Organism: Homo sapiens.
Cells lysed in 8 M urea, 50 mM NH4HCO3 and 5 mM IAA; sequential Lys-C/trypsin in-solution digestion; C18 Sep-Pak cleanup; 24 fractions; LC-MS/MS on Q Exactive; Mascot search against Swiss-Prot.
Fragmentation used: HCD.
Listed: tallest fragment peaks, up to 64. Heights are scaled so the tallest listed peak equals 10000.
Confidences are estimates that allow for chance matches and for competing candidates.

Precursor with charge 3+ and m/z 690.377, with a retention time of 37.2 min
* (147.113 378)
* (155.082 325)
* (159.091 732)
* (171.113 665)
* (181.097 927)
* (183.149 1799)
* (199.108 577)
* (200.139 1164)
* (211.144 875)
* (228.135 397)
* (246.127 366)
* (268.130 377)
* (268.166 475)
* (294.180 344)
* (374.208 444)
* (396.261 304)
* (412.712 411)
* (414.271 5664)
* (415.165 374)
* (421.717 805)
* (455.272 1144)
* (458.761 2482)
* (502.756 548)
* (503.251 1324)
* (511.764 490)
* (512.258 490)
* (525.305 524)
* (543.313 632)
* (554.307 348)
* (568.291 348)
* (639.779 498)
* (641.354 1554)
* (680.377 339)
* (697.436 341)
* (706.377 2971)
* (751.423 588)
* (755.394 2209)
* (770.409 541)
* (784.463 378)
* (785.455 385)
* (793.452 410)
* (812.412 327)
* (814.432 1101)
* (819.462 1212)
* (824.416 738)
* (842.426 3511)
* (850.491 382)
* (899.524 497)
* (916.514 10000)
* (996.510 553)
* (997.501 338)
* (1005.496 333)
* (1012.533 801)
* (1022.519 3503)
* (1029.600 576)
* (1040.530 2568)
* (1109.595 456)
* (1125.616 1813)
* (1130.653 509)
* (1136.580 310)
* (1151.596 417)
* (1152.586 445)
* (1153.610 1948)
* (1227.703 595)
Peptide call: RINAWNSPTLPIYEPGLK
Conf.: high
PTMs: none | Formula: C96H149N25O26 | Theoretical neutral mass: 2068.1106 Da | Share of listed intensity explained: 86% | Backbone bonds with an ion: 12 of 17 | Taxon: Homo sapiens | Neutral mass: 2068.109 Da | Order taken from the database: R1-A4, P15-L17
Fragment assignments:
147.113	y1
155.082	internal PG
159.091	immonium W
171.113	internal GL
181.097	internal PT-18
183.149	internal LP-28
199.108	internal PT
200.139	internal IN-28
211.144	internal LP
228.135	internal IN
268.166	internal PGL
374.208	internal PIY
396.261	y4-18
412.712	b7-18(2+)
414.271	y4
421.717	b7(2+)
455.272	b4
458.761	y8(2+)
503.251	internal PIYE
511.764	b9-18(2+)
512.258	b9-17(2+)
525.305	y5-18
543.313	y5
641.354	b5
706.377	y6
755.394	b6
814.432	a7
819.462	y7
824.416	b7-18
842.426	b7
916.514	y8
1012.533	a9
1022.519	b9-18
1029.600	y9
1040.530	b9
1125.616	a10
1130.653	y10
1136.580	b10-17
1153.610	b10
1227.703	y11